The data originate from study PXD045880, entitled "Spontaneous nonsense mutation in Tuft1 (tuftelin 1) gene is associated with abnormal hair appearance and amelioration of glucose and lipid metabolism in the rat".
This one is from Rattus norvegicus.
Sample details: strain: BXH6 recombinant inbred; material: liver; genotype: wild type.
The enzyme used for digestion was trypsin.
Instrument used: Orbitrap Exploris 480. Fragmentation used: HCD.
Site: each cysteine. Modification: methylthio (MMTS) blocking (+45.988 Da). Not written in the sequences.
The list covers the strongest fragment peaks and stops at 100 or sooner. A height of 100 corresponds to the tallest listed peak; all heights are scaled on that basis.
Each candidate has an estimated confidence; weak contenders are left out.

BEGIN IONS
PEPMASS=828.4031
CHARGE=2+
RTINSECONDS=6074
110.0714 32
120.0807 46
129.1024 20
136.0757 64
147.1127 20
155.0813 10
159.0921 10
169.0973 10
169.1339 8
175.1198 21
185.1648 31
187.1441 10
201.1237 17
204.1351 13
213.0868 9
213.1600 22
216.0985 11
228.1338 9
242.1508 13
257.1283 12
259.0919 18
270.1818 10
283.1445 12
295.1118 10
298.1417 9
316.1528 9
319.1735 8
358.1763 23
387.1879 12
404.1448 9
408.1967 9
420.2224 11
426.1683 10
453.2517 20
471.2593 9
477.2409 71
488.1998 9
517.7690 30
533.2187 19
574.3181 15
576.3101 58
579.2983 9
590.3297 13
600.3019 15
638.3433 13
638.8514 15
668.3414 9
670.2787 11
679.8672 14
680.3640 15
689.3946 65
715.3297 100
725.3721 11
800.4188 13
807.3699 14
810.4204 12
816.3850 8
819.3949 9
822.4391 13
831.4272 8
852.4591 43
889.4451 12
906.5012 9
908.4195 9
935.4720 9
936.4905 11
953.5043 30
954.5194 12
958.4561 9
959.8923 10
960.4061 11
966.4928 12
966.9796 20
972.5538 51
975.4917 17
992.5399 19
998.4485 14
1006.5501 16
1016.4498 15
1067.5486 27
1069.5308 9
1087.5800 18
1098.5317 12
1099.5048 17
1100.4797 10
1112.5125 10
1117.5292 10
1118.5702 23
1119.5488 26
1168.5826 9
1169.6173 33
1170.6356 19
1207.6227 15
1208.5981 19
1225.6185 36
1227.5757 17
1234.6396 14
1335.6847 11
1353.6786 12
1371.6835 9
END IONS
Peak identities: 147.1127 y1 | 590.3297 y5 | 689.3946 y6 | 972.5538 y9 | 1087.5800 y10 | 1234.6396 y11 | 259.0919 b2 | 129.1024 y1-H2O | 404.1448 b3-H2O | 819.3949 prec-H2O^2+ | 120.0807 imm. F | 136.0757 imm. Y | 159.0921 imm. W
First choice: EEYFDPSVVGWTVK
Conf.: high
Other candidates: n/a
Mods: none
Chemical formula: C78H110N16O24
Error: +2.3 ppm
Intensity explained: 20%
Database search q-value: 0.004
From protein: Apolipoprotein B-100 (Apob, Q7TMA5)
Location: 4294-4307
Species: Rattus norvegicus
Order not fixed by the main ion series: P6-V8, G10-V13